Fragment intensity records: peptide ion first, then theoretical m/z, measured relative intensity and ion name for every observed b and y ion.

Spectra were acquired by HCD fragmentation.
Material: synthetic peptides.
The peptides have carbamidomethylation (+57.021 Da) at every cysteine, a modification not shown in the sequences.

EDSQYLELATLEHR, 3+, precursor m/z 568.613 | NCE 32
156.59   2 = y2^2
175.12   21 = y1
245.08   15 = b2
277.66   8 = y4^2
312.18   46 = y2
328.18   22 = y5^2
363.70   20 = y6^2
420.24   27 = y7^2
441.22   50 = y3
460.17   4 = b4
484.76   28 = y8^2
541.30   42 = y9^2
554.30   49 = y4
622.84   38 = y10^2
623.23   7 = b5
655.35   100 = y5
686.86   3 = y11^2
726.39   99 = y6
730.38   7 = y12^2
736.31   4 = b6
787.89   2 = y13^2
839.47   53 = y7
865.36   5 = b7
968.52   44 = y8
978.44   1 = b8
1081.60   11 = y9
1244.66   6 = y10

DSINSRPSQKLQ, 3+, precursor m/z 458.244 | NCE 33
147.08   76 = y1
203.07   38 = b2
260.16   41 = y2
350.70   3 = y6^2
388.26   7 = y3
428.75   4 = y7^2
472.27   31 = y8^2
529.29   100 = y9^2
585.83   25 = y10^2
629.35   3 = y11^2
700.40   5 = y6

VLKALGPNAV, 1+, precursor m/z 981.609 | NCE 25
213.16   4 = b2
303.17   3 = y3
341.25   7 = b3
400.22   46 = y4
412.29   41 = b4
457.24   86 = y5
525.38   100 = b5
570.32   86 = y6
582.40   99 = b6
641.36   62 = y7
679.45   5 = b7
769.46   52 = y8
793.49   28 = b8
864.53   61 = b9
882.54   16 = y9